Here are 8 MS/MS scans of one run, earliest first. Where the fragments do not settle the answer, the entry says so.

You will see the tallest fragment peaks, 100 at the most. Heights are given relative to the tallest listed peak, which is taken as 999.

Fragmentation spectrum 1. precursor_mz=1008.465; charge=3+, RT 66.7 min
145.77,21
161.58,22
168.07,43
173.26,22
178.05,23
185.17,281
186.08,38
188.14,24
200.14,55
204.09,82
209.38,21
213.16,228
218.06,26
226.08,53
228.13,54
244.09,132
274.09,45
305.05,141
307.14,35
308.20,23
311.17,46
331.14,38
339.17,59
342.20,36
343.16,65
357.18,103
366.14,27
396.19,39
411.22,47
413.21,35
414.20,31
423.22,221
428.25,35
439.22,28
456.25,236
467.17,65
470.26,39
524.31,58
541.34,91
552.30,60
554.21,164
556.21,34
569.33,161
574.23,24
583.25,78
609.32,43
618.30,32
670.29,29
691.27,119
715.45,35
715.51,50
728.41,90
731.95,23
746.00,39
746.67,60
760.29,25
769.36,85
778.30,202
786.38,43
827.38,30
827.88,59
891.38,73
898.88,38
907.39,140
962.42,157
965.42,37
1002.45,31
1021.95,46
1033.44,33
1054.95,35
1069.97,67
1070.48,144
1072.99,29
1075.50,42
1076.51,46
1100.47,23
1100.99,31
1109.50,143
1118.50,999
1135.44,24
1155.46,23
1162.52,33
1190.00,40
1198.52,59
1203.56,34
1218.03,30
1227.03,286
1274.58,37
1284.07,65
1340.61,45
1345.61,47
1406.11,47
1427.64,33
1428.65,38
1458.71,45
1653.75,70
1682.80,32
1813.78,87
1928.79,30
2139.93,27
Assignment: LVENIGC[Carbamidomethyl]PPLDC[Carbamidomethyl]PESHQIALSHSC[Carbamidomethyl]C[Carbamidomethyl]K with an M+2 precursor (99%)
Modified residues: carbamidomethylation on C7, carbamidomethylation on C12, carbamidomethylation on C24 and carbamidomethylation on C25
Elemental formula: C125H201N37O42S4
Intensity explained: 76%
Cleavages seen: 21 of 25
Protein match: Protein kinase C-binding protein NELL2 (Nell2, Q61220)
Residues: 371-396
Fragment annotation:
185.17 a2
200.14 int(NI-CO)
213.16 b2
218.06 int(GC[Carbamidomethyl])
226.08 int(EN-H2O)
228.13 int(NI)
244.09 int(EN)
307.14 y2
308.20 int(PPL)
331.14 int(IGC[Carbamidomethyl])
339.17 int(ENI-H2O)
342.20 b3
343.16 int(VEN)
357.18 int(ENI)
414.20 int(ENIG)
423.22 int(PPLD)
428.25 a4
439.22 b4-NH3
456.25 b4
467.17 y3
541.34 a5
552.30 b5-NH3
554.21 y4
569.33 b5
583.25 int(PPLDC[Carbamidomethyl])
609.32 b6-NH3
691.27 y5
760.29 y6-H2O
769.36 b7-NH3
778.30 y6
786.38 b7
827.38 y14²⁺
827.88 y14²⁺ iso1
891.38 y7
898.88 y15-NH3²⁺
907.39 y15²⁺
962.42 y8
965.42 b17-NH3²⁺
1069.97 y18²⁺
1070.48 y18²⁺ iso1
1075.50 y9
1076.51 y9 iso1
1109.50 y19-H2O²⁺
1118.50 y19²⁺
1190.00 y20-NH3²⁺
1198.52 y20²⁺
1203.56 y10
1218.03 y21-H2O²⁺
1227.03 y21²⁺
1340.61 y11
1427.64 y12
1428.65 y12 iso1
1653.75 y14
1813.78 y15
1928.79 y16

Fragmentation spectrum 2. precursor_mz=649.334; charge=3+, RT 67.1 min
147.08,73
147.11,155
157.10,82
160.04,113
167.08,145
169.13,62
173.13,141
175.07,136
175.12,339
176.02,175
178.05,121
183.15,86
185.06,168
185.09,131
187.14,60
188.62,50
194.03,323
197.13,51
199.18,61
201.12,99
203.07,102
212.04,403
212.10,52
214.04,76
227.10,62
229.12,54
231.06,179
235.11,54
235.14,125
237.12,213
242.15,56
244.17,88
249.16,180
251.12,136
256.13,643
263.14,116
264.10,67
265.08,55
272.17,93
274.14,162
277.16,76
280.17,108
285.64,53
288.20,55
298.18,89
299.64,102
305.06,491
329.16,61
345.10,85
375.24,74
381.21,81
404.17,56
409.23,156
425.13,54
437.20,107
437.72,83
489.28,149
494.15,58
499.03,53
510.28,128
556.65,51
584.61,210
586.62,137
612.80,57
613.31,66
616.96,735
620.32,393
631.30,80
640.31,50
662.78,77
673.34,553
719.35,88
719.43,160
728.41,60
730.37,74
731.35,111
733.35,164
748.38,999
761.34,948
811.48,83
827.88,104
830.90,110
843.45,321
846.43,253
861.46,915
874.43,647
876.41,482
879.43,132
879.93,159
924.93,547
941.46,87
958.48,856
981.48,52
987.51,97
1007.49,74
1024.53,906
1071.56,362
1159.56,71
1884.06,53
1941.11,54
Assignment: RC[Carbamidomethyl]SPPYILN[Deamidated]GIYTPHR with an M+1 precursor (90%)
Modified residues: carbamidomethylation on C2 and deamidation on N9
Elemental formula: C87H133N25O24S
Intensity explained: 28%
Cleavages seen: 12 of 15
Protein match: Complement factor H (Cfh, P06909)
Residues: 266-281
Fragment annotation:
175.12 y1
251.12 b4²⁺
299.64 b5²⁺
404.17 b3
409.23 y3
437.72 b7²⁺
510.28 y4
673.34 y5
733.35 a6
761.34 b6
843.45 y7
846.43 a7
874.43 b7
958.48 y8
987.51 b8
1071.56 y9
1159.56 b10

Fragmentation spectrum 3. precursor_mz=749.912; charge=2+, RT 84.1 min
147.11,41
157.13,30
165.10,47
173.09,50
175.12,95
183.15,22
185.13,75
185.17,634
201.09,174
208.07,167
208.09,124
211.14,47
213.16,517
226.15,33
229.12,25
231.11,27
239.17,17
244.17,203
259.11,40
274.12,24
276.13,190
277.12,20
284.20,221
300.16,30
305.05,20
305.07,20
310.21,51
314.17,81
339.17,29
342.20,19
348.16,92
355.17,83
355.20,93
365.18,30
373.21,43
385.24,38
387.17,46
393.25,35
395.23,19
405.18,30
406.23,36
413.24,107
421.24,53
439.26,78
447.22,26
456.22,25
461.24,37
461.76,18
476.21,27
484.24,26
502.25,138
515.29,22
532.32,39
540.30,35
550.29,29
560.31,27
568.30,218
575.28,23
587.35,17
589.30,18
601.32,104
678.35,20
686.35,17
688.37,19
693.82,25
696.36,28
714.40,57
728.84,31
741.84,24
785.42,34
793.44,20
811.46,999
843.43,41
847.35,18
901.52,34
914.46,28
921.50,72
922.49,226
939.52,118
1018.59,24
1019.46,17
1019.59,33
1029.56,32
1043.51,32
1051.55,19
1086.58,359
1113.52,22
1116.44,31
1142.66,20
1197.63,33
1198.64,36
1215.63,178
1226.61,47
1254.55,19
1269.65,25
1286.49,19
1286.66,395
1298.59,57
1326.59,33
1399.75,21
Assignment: VLAEFQPLVEEPK (99%)
Modified residues: none
Elemental formula: C70H111N15O21
Intensity explained: 78%
Cleavages seen: 12 of 12
Protein match: Albumin (Alb, P07724)
Residues: 397-409
Fragment annotation:
147.11 y1
157.13 int(LA-CO)
173.09 int(AE-CO)
183.15 int(PL-CO)
185.13 int(LA)
185.17 a2
201.09 int(AE)
211.14 int(PL)
213.16 b2
226.15 y2-H2O
229.12 int(VE)
244.17 y2
259.11 int(EF-H2O)
276.13 int(FQ)
277.12 int(EF)
284.20 b3
310.21 int(PLV)
314.17 int(LAE)
342.20 int(LVE)
348.16 int(AEF)
355.20 y3-H2O
373.21 y3
385.24 a4
387.17 int(EFQ-H2O)
395.23 b4-H2O
405.18 int(EFQ)
406.23 y7²⁺
413.24 b4
439.26 int(PLVE)
461.24 int(LAEF)
476.21 int(AEFQ)
484.24 y4-H2O
502.25 y4
532.32 a5
560.31 b5
568.30 int(PLVEE)
601.32 y5
688.37 b6
714.40 y6
785.42 b7
793.44 y7-H2O
811.46 y7
921.50 y8-H2O
922.49 y8-NH3
939.52 y8
1086.58 y9
1215.63 y10
1269.65 y11-NH3
1286.66 y11
1399.75 y12

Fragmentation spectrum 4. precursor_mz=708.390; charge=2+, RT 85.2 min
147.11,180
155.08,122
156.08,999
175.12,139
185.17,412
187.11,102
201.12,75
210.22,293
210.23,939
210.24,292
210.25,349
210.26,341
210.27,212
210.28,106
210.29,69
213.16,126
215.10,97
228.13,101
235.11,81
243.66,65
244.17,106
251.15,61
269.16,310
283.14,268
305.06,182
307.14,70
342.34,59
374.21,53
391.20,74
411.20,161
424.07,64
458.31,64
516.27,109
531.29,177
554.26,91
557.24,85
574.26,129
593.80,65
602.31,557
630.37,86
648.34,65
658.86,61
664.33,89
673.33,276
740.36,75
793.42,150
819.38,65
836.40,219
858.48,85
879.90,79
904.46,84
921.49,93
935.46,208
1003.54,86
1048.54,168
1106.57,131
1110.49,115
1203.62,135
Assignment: VLPGQQYVYVLH (99%)
Modified residues: none
Elemental formula: C68H102N16O17
Intensity explained: 46%
Cleavages seen: 10 of 11
Protein match: Ceruloplasmin (Cp, Q61147)
Residues: 149-160
Fragment annotation:
156.08 y1
185.17 a2
213.16 b2
251.15 y2-H2O
269.16 y2
283.14 int(PGQ)
391.20 int(QYV)
411.20 int(PGQQ)
531.29 y4
554.26 int(QYVY)
574.26 int(PGQQY)
593.80 y10-NH3²⁺
602.31 y10²⁺
630.37 y5
658.86 y11²⁺
673.33 int(PGQQYV)
793.42 y6
904.46 y7-NH3
921.49 y7
1048.54 b9
1106.57 y9
1203.62 y10

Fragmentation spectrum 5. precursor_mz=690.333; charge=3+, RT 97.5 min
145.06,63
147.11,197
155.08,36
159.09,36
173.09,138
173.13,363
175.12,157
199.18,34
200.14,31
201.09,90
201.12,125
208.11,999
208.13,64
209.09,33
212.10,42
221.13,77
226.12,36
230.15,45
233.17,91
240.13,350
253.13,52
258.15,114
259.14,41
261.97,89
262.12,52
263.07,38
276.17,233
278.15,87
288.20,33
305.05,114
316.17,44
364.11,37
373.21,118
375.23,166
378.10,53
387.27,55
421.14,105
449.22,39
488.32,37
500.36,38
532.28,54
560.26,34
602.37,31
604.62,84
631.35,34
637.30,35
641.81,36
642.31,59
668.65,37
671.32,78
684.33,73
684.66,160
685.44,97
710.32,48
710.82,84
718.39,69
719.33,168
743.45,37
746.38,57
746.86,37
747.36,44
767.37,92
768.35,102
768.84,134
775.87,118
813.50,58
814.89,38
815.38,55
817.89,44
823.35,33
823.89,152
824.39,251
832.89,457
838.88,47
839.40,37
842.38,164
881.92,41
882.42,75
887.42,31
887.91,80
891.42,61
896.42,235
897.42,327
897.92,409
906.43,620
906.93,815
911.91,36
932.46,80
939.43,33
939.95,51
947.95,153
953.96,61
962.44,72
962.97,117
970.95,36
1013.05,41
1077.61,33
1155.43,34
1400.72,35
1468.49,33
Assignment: GSIFNLGSHVLSLEQGNMK + a calcium ion in place of two protons (+37.947 Da) (site open) (90%)
Protein match: Pregnancy zone protein (Pzp, Q61838)
Residues: 502-520
Fragment annotation:
145.06 b2
147.11 y1
173.13 int(SI-CO)
201.12 int(SI)
230.15 a3
240.13 b3-H2O
258.15 b3
262.12 int(FN)
278.15 y2
449.22 y4
560.26 y5-NH3
604.62 y16³⁺
642.31 y17³⁺
671.32 y18³⁺
684.33 p-H2O³⁺
684.66 p-NH3³⁺
710.32 y13-H2O²⁺
719.33 y13²⁺
746.86 b14²⁺
747.36 b14²⁺ iso1
775.87 y14²⁺
823.89 y15-H2O²⁺
824.39 y15-NH3²⁺
832.89 y15²⁺
839.40 b16²⁺
887.42 b17-H2O²⁺
887.91 b17-NH3²⁺
896.42 b17²⁺
897.42 y16-H2O²⁺
897.92 y16-NH3²⁺
906.43 y16²⁺
906.93 y16²⁺ iso1
953.96 y17-H2O²⁺
962.97 y17²⁺

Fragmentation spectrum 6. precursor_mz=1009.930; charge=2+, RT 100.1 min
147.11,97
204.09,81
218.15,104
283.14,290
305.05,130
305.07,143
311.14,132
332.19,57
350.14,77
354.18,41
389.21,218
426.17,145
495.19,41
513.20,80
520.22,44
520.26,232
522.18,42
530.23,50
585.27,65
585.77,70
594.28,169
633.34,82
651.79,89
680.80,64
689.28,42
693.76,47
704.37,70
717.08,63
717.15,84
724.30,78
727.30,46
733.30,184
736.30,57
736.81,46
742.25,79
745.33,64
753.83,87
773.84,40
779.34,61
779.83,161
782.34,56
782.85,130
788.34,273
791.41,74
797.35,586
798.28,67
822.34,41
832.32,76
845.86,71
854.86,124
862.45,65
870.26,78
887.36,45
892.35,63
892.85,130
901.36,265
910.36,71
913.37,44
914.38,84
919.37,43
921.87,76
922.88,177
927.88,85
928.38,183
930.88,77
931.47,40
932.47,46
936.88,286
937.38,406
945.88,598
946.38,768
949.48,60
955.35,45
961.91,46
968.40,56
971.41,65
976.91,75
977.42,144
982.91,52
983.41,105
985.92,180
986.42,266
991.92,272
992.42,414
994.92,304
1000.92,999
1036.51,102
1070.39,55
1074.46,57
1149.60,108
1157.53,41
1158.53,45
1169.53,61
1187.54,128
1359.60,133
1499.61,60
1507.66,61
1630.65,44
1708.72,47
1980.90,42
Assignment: YFDSFGDLSSASAIMGNAK + a calcium ion in place of two protons (+37.947 Da) (site open) (90%)
Fragment annotation:
147.11 y1
218.15 y2
283.14 a2
311.14 b2
332.19 y3
350.14 int(FDS)
389.21 y4
426.17 b3
495.19 b4-H2O
513.20 b4
520.26 y5
633.34 y6
651.79 y13²⁺
704.37 y7
753.83 y15²⁺
788.34 y16-H2O²⁺
791.41 y8
797.35 y16²⁺
845.86 y17-H2O²⁺
854.86 y17²⁺
862.45 y9
870.26 b7
931.47 y10-H2O
949.48 y10
1000.92 p-H2O²⁺
1036.51 y11
1149.60 y12
1359.60 y14
1499.61 b14
1630.65 b15
1708.72 y17

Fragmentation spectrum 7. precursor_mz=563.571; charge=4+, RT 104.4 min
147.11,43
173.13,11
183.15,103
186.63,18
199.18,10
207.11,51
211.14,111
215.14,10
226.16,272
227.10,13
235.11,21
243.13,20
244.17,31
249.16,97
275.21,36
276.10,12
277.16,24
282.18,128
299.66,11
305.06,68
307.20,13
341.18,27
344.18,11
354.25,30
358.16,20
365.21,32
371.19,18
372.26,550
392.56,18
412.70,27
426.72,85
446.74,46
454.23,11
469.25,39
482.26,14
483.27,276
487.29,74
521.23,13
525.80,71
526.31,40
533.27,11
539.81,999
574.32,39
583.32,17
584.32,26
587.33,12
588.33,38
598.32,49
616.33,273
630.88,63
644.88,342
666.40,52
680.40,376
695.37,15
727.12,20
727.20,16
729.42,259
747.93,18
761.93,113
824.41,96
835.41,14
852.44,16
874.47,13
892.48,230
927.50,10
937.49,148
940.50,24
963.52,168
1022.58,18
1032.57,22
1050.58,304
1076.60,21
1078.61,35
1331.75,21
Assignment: M[Oxidation]LRPLNE[Dehydrated]LLPLAYIEDPKK (75%); else something else (25%)
Fragment annotation:
147.11 y1
183.15 int(PL-CO)
186.63 y3²⁺
207.11 int(AY-CO)
211.14 int(PL)
215.14 int(IE-CO)
226.16 int(PK)
235.11 int(AY)
243.13 int(IE)
249.16 int(YI-CO)
275.21 y2
277.16 int(YI)
282.18 int(PLA)
299.66 y5-H2O²⁺
341.18 int(DPK)
354.25 y3-H2O
358.16 int(IED)
365.21 y6²⁺
372.26 y3
426.72 b7²⁺
446.74 y7²⁺
482.26 y8²⁺
483.27 b8²⁺
487.29 y4
521.23 int(YIED)
539.81 b9²⁺
587.33 y10²⁺
588.33 b10²⁺
598.32 y5-H2O
616.33 y5
644.88 b11²⁺
680.40 b12²⁺
729.42 y6
761.93 b13²⁺
835.41 b7-NH3
852.44 b7
874.47 y7-H2O
892.48 y7
940.50 b16²⁺
963.52 y8
1076.60 y9
1078.61 b9

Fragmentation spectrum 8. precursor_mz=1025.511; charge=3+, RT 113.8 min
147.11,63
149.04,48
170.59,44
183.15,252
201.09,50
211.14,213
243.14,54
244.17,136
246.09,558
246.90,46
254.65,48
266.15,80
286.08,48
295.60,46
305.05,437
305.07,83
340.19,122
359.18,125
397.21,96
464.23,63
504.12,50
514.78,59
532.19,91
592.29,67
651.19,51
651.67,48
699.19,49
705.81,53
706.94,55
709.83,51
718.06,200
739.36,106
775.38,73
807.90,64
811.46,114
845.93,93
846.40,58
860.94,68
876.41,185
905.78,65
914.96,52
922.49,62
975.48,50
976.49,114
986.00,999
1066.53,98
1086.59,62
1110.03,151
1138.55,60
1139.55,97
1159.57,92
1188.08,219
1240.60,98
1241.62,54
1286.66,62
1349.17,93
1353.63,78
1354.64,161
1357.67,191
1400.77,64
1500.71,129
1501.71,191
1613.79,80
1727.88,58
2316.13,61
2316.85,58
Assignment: MNLPLEGVSTDSTLLFN[Deamidated]TYVHFQGTMR with an M+2 precursor (90%)
Modified residues: deamidation on N17
Elemental formula: C136H210N34O43S2
Intensity explained: 40%
Cleavages seen: 17 of 26
Protein match: Angiotensinogen (Agt, P11859)
Residues: 254-280
Fragment annotation:
246.09 b2
340.19 int(PLE)
359.18 b3
397.21 int(PLEG)
464.23 y4
592.29 y5
739.36 y6
807.90 y13²⁺
876.41 y7
914.96 y15²⁺
975.48 y8
976.49 y8 iso1
1066.53 y18²⁺
1110.03 y19²⁺
1138.55 y9
1139.55 b11-H2O
1159.57 y20²⁺
1188.08 y21²⁺
1349.17 y24-NH3²⁺
1354.64 y11
1357.67 y24²⁺
1501.71 y12
1727.88 y14
2316.13 b21-H2O

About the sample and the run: Sample species: Mus musculus. 5 µL CSF digested with LysC/trypsin in ammonium bicarbonate with deoxycholate, reduced and alkylated, STAGE-tip C18 desalting; EASY-nLC 1000, 120 min gradient, Q Exactive HF, DDA and DIA; label-free quantification. Proteolysis was carried out with trypsin. The fragmentation method was HCD, and the measurements were made on Q Exactive HF.